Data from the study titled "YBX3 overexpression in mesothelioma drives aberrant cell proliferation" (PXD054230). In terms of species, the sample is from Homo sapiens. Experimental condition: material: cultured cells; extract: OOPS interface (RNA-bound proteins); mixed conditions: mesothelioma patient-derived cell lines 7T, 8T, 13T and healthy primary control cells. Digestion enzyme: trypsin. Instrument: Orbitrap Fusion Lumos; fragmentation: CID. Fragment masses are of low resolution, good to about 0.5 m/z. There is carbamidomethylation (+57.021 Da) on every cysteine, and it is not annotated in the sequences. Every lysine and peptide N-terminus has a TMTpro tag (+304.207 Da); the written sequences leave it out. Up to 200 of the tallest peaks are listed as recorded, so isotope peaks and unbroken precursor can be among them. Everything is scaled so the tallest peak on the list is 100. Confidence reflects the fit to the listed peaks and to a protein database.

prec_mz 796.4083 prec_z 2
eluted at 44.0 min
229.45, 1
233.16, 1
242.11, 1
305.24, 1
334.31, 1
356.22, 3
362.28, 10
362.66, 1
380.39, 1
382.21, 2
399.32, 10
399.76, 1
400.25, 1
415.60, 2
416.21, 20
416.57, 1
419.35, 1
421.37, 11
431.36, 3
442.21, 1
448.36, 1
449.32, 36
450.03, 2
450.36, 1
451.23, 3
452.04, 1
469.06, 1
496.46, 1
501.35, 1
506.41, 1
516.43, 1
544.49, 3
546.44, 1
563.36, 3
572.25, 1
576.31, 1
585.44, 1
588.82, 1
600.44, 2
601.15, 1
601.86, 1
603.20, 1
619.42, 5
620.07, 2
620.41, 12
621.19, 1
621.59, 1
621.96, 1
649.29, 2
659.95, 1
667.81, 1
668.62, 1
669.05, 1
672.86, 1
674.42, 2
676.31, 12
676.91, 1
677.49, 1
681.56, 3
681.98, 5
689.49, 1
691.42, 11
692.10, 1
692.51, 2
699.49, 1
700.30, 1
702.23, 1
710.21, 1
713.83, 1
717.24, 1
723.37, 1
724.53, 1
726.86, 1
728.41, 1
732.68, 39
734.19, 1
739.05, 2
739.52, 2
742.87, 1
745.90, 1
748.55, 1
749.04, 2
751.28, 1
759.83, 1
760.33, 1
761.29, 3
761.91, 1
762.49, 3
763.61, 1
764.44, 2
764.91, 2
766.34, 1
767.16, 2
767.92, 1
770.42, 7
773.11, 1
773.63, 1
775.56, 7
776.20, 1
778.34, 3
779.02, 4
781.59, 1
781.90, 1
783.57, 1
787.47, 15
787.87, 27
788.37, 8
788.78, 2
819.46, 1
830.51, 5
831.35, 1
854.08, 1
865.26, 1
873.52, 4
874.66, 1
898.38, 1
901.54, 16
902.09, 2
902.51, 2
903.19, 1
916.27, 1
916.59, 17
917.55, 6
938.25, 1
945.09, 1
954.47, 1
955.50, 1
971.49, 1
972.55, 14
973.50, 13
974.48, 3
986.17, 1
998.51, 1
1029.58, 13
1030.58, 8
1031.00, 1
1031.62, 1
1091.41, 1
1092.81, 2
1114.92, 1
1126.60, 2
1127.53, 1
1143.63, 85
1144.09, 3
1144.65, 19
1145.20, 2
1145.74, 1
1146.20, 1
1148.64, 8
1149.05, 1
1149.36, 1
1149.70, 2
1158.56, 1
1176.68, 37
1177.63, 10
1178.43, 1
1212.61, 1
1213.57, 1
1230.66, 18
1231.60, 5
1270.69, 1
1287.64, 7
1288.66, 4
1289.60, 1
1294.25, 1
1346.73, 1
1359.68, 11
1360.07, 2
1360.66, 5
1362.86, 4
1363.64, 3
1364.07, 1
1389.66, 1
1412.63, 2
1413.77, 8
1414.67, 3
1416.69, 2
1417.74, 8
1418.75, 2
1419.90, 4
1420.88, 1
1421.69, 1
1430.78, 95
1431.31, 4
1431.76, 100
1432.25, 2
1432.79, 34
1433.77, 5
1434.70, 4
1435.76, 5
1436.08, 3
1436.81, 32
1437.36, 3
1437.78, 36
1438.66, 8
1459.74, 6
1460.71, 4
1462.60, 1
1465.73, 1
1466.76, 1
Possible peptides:
1. GSP(ox)GGPGAAGFP(ox)GAR - 75%
Neutral mass: 1590.802 Da
Explained peaks: 362.28 (b1) | 399.32 (y4-17) | 416.21 (y4) | 421.37 (a2) | 431.36 (b2-18) | 449.32 (b2) | 544.49 (b3-18) | 563.36 (y5) | 619.42 (b4) | 620.41 (y6) | 676.31 (b5) | 691.42 (y7) | 762.49 (y8) | 763.61 (y8 iso1) | 787.47 (parent-18(2+)) | 830.51 (b7) | 831.35 (b7 iso1) | 873.52 (a8) | 901.54 (b8) | 916.59 (y10) | 917.55 (y10 iso1) | 972.55 (b9) | 973.50 (y11) | 974.48 (y11 iso1) | 1029.58 (b10) | 1126.60 (y13-17) | 1127.53 (y13-17 iso1) | 1143.63 (y13) | 1148.64 (a11) | 1176.68 (b11) | 1177.63 (b11 iso1) | 1230.66 (y14) | 1231.60 (y14 iso1) | 1417.74 (b14) | 1418.75 (b14 iso1)